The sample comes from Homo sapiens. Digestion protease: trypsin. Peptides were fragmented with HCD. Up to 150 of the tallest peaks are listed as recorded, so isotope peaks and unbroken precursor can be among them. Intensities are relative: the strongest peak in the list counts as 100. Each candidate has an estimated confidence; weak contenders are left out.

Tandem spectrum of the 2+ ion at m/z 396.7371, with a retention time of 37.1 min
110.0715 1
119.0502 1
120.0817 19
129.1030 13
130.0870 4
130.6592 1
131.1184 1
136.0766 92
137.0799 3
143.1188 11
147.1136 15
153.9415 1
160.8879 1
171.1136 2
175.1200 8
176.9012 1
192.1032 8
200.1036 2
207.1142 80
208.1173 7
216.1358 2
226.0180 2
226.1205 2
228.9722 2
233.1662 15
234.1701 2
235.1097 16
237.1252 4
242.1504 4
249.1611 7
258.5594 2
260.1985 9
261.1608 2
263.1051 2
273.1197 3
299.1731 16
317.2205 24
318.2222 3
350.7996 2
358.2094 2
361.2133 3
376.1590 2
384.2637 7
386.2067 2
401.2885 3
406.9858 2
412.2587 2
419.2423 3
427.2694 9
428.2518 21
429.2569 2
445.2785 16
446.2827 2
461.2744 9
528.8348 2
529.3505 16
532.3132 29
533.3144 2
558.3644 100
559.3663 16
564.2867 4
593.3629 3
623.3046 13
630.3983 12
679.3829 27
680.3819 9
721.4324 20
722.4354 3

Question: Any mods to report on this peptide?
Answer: No, none to report.

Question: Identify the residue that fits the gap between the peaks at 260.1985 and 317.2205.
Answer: A difference of 57.0220 is observed; it matches glycine (G), residue mass 57.0215.

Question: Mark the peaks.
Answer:
147.1136: y1
260.1985: y2
317.2205: y3
445.2785: y4
558.3644: y5
721.4324: y6
361.2133: y6++
235.1097: b2
129.1030: y1-H2O
130.0870: y1-NH3
427.2694: y4-H2O
428.2518: y4-NH3
207.1142: a2
143.1188: internal GL-CO
171.1136: internal GL
242.1504: internal IQ
299.1731: internal IQG
412.2587: internal IQGL
136.0766: imm. Y
137.0799: imm. Y iso1
208.1173: a2 iso1
318.2222: y3 iso1
429.2569: y4-NH3 iso1
446.2827: y4 iso1
559.3663: y5 iso1
722.4354: y6 iso1

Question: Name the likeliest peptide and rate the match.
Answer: AYIQGLK (98%)